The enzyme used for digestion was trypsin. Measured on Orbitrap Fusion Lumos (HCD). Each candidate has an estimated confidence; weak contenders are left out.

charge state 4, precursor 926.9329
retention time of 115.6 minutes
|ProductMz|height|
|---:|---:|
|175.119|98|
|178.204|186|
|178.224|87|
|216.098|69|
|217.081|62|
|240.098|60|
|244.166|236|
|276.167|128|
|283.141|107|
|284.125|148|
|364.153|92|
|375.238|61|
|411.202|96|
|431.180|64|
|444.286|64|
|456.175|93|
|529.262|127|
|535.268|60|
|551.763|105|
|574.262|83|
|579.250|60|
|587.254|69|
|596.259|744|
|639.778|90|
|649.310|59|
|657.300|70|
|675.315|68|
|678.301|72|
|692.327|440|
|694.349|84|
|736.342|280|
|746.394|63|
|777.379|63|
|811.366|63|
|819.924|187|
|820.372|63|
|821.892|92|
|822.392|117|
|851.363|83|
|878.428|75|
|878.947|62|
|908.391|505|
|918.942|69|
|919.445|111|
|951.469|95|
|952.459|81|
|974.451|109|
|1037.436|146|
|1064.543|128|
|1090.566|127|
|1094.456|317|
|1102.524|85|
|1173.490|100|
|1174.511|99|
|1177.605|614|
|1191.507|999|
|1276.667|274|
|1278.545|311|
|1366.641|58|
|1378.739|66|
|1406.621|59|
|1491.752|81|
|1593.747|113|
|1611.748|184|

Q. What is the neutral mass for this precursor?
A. 3703.702 Da, found by subtracting 1.00728 from the m/z and multiplying the difference by 4.

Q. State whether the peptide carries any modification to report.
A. Yes, the peptide is modified: carbamidomethylation on C30.

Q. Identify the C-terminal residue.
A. Arginine, written R.

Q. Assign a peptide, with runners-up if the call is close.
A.
1. ADDKVYPGQQYTYLLLATEEQSPGEGDSNC[Carbamidomethyl]VTR | confident

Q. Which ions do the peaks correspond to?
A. {"1191.51": "y_11", "596.26": "y_11(2+)", "908.39": "y_8", "692.33": "b_6", "1094.46": "y_10", "1278.55": "y_12", "736.34": "y_6", "284.13": "int. PGE", "1037.44": "y_9", "276.17": "y_2", "529.26": "b_5", "822.39": "b_14(2+)+i", "974.45": "b_9", "283.14": "int. PGQ", "551.76": "b_10(2+)", "1173.49": "y_11-H2O", "175.12": "y_1", "411.20": "int. PGQQ", "456.18": "int. PGEGD", "821.89": "b_14(2+)", "639.78": "y_12(2+)", "1102.52": "b_10", "574.26": "int. PGQQY", "851.36": "y_7", "878.43": "b_15(2+)", "587.25": "y_11-H2O(2+)", "216.10": "int. QS", "675.32": "b_12-NH3(2+)", "431.18": "int. ATEE", "375.24": "y_3", "535.27": "y_4", "649.31": "y_5", "1366.64": "b_12"}

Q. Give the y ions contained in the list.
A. y1, y2, y3, y4, y5, y6, y7, y8, y9, y10, y11 and y12.

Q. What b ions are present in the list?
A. b5, b6, b9, b10, b12, b14 and b15.

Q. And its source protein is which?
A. Ceruloplasmin (CP, F7GFB4), residues 145 to 177 (shared; other genes: 1).

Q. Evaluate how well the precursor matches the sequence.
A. By calculation the m/z is 926.9310, which means an error of +2.1 ppm.